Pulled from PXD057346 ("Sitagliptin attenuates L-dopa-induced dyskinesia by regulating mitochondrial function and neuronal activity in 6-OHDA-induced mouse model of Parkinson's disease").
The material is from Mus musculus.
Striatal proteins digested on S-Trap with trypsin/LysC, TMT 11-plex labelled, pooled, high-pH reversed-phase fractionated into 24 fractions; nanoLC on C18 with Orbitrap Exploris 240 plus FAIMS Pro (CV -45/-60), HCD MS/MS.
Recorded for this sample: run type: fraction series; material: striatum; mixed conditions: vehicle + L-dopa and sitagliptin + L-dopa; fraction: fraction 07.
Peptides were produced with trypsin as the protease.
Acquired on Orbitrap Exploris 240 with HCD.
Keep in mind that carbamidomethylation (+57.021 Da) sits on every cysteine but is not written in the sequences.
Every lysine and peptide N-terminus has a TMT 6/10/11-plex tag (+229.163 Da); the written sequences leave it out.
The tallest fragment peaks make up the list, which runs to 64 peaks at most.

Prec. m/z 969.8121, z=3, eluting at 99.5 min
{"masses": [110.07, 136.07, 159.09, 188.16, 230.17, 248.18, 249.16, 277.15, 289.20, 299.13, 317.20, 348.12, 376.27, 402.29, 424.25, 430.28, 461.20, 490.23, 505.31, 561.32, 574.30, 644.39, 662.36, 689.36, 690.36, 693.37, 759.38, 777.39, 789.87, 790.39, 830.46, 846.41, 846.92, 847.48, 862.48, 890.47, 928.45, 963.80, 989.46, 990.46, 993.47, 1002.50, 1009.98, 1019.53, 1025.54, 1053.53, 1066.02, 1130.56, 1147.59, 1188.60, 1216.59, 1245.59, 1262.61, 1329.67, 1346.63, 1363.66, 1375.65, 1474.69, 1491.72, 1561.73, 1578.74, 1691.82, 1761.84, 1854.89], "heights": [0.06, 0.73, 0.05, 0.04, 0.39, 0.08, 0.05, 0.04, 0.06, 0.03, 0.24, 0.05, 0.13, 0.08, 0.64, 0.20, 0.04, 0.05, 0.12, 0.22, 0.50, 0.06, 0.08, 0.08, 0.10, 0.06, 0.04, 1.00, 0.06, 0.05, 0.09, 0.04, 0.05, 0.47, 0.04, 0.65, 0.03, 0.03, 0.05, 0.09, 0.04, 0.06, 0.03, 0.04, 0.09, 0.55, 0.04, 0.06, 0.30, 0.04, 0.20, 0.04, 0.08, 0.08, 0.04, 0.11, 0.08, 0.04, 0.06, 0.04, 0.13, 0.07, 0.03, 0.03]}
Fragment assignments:
| m/z | ion |
|---|---|
| 376.27 | y1 +K |
| 505.31 | y2 +E |
| 847.48 | y4 +WR |
| 424.25 | y4++ |
| 1019.53 | y6 +GD |
| 1147.59 | y8 +GA |
| 574.30 | y8++ |
| 1262.61 | y9 +D |
| 1363.66 | y10 +T |
| 1491.72 | y11 +Q |
| 1578.74 | y12 +S |
| 789.87 | y12++ |
| 1691.82 | y13 +L |
| 846.41 | y13++ |
| 1854.89 | y14 +Y |
| 1066.02 | y16++ +LY |
| 317.20 | b1 +S |
| 430.28 | b2 +I |
| 561.32 | b3 +M |
| 662.36 | b4 +T |
| 777.39 | b5 +D |
| 890.47 | b6 +L |
| 1053.53 | b7 +Y |
| 1216.59 | b8 +Y |
| 1329.67 | b9 +L |
| 644.39 | y3-NH3 |
| 830.46 | y4-NH3 |
| 1002.50 | y6-NH3 |
| 1130.56 | y8-NH3 |
| 1245.59 | y9-NH3 |
| 1346.63 | y10-NH3 |
| 1474.69 | y11-NH3 |
| 1561.73 | y12-NH3 |
| 759.38 | b5-H2O |
| 289.20 | a1 |
| 402.29 | a2 |
| 862.48 | a6 |
| 1025.54 | a7 |
| 1188.60 | a8 |
| 963.80 | parent-H2O+++ |
| 249.16 | int. LY-CO |
| 277.15 | int. LY |
| 348.12 | int. MTD |
| 461.20 | int. IMTD |
| 136.07 | immonium Y |
| 159.09 | immonium W |
| 230.17 | cleaved tag |
| 846.92 | y13++ 13C |
Ranked matches:
- SIMTDLYYLSQTDGAGDWREK (prob. 0.99)
Elemental formula: C123[13C]8H201N29[15N]2O41S | Theoretical neutral mass: 2906.4526 Da | Error: -13.1 ppm | Share of listed intensity explained: 90% | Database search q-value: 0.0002 | Protein's organism: Mus musculus | Order not fixed by the main ion series: G14-A15, G16-D17, W18-R19